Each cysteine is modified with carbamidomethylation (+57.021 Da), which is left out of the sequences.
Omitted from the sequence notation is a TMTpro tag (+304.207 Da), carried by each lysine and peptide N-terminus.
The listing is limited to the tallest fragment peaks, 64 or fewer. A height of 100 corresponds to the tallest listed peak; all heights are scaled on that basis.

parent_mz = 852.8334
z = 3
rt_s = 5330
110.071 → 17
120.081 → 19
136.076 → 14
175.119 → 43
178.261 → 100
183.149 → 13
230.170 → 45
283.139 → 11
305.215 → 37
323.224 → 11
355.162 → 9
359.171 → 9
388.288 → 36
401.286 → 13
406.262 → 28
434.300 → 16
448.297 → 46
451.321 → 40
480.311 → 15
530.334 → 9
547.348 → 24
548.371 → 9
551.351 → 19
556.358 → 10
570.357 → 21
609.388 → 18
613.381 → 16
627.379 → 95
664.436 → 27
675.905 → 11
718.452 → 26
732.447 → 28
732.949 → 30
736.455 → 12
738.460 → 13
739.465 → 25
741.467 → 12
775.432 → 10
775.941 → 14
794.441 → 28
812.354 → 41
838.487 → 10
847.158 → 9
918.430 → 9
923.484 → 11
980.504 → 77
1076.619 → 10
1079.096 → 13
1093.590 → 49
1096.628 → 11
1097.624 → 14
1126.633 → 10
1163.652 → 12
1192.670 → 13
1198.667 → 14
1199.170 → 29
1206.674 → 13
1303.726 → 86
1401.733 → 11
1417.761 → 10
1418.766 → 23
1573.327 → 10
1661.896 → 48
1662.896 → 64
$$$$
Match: TGKPFNPLLGETYELIR
Certainty: 0.99
Also possible: none close
Error: +6.8 ppm
Protein: Oxysterol-binding protein-related protein 2 (Osbpl2, Q8BX94)
Species: Mus musculus
Measured neutral mass: 2555.478 Da
Order not fixed by the main ion series: G2-K3, P4-F5, T12-Y13
Assigned peaks: Imm-F (120.081), Imm-Y (136.076), y_1 (175.119), cleaved tag (305.215), int PFN (359.171), y_3 (401.286), b_1 (406.262), b_3^2 (448.297), y_4 (530.334), b_5^2 (570.357), b_6^2 (627.379), b_7^2 (675.905), b_8^2 (732.447), b_8^2+i (732.949), y_6 (794.441), p-17^3 (847.158), y_7 (923.484), y_8 (980.504), y_9 (1093.590), b_15-17^2 (1126.633), y_10 (1206.674), y_11 (1303.726), y_12 (1417.761), y_14 (1661.896), y_14+i (1662.896)

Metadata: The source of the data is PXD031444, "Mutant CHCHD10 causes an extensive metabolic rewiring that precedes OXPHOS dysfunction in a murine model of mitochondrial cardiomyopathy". The material is from Mus musculus. Sample details: material: heart. Protein cleavage by trypsin. Acquisition details: instrument Orbitrap Fusion Lumos, fragmentation HCD.